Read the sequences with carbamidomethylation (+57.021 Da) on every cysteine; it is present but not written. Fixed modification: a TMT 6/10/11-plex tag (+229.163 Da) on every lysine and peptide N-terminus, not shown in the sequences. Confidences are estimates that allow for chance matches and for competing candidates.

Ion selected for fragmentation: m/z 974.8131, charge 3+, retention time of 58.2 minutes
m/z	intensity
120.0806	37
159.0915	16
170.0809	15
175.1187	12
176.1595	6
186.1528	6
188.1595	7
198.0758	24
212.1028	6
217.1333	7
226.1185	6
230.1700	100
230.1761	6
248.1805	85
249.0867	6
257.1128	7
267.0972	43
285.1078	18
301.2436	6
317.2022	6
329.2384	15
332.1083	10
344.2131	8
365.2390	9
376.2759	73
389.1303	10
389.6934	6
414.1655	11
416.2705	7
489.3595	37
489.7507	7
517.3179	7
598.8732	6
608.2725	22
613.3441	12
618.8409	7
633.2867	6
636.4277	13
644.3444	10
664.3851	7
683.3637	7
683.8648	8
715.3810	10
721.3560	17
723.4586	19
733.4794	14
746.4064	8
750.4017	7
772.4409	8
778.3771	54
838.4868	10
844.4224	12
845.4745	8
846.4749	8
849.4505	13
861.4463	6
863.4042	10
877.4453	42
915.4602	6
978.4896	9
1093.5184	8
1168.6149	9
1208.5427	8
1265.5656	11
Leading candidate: AVEDAEAQGFSGLFAAYTDHPPPFR (probable, 85%)
Formula: C131[13C]4H193N32[15N]O40; Theoretical neutral mass: 2921.4187 Da; Precursor mass error: -0.4 ppm; Explained intensity: 20%; Backbone bonds with an ion: 7 of 24; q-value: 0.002; Source protein: Vacuolar protein sorting-associated protein 18 homolog (Vps18, F7F0E9); Protein's organism: Rattus norvegicus; Observed mass: 2921.417 Da; Order not fixed by the main ion series: A1-D4, Q8-D19, P21-F24
Identified fragments:
120.0806	37	imm(F)
159.0915	16	none
170.0809	15	none
175.1187	12	y1
176.1595	6	none
186.1528	6	none
188.1595	7	none
198.0758	24	none
212.1028	6	none
217.1333	7	none
226.1185	6	none
230.1700	100	tag ion
230.1761	6	none
248.1805	85	none
249.0867	6	none
257.1128	7	none
267.0972	43	none
285.1078	18	none
301.2436	6	none
317.2022	6	none
329.2384	15	none
332.1083	10	none
344.2131	8	none
365.2390	9	none
376.2759	73	none
389.1303	10	none
389.6934	6	none
414.1655	11	none
416.2705	7	none
489.3595	37	none
489.7507	7	none
517.3179	7	none
598.8732	6	none
608.2725	22	none
613.3441	12	y5
618.8409	7	none
633.2867	6	none
636.4277	13	none
644.3444	10	b4
664.3851	7	none
683.3637	7	none
683.8648	8	none
715.3810	10	b5
721.3560	17	none
723.4586	19	none
733.4794	14	none
746.4064	8	none
750.4017	7	y6
772.4409	8	none
778.3771	54	none
838.4868	10	none
844.4224	12	b6
845.4745	8	none
846.4749	8	none
849.4505	13	none
861.4463	6	none
863.4042	10	none
877.4453	42	none
915.4602	6	b7
978.4896	9	none
1093.5184	8	none
1168.6149	9	none
1208.5427	8	none
1265.5656	11	none

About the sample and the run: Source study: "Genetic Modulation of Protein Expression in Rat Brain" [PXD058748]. Sample origin: Rattus norvegicus. The sample: material: whole brain. Proteins were cut into peptides with trypsin. Data were collected with HCD fragmentation on Orbitrap Fusion.